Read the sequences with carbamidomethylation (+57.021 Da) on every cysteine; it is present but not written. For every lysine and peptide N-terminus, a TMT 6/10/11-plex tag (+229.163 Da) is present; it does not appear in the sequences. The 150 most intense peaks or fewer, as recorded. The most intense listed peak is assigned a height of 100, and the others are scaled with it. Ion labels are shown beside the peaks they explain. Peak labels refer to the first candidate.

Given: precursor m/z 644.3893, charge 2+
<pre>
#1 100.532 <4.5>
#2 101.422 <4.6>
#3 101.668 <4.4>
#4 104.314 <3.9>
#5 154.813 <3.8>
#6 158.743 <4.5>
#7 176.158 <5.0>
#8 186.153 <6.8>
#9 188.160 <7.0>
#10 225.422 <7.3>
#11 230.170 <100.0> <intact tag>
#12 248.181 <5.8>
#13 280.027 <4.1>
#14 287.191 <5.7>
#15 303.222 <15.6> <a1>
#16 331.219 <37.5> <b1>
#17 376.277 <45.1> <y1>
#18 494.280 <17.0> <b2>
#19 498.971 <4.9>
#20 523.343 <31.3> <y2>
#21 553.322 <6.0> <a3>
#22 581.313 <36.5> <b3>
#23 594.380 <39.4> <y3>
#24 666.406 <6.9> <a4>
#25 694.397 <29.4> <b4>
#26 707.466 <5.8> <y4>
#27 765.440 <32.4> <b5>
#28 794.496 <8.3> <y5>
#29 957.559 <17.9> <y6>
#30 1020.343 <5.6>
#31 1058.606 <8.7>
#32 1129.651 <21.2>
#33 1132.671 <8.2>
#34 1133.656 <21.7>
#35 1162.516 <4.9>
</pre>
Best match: TYSLAFK
Confidence: very high
Alternative assignments: none in contention
Monoisotopic mass: 1286.7640 Da; Precursor mass error: +0.0 ppm; Cleavages seen: 6 of 6; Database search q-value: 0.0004; Protein: 1-phosphatidylinositol 3-phosphate 5-kinase (PIKFYVE, Q9Y2I7); Order not fixed by the main ion series: none

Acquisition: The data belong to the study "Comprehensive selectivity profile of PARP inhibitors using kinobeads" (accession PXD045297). In terms of species, the sample is from Homo sapiens. The sample: material: lysate mix of HEK293, K-562, HepG2 cells and placenta; method: kinobeads pull-down, TMT labelled. The digest was prepared with trypsin.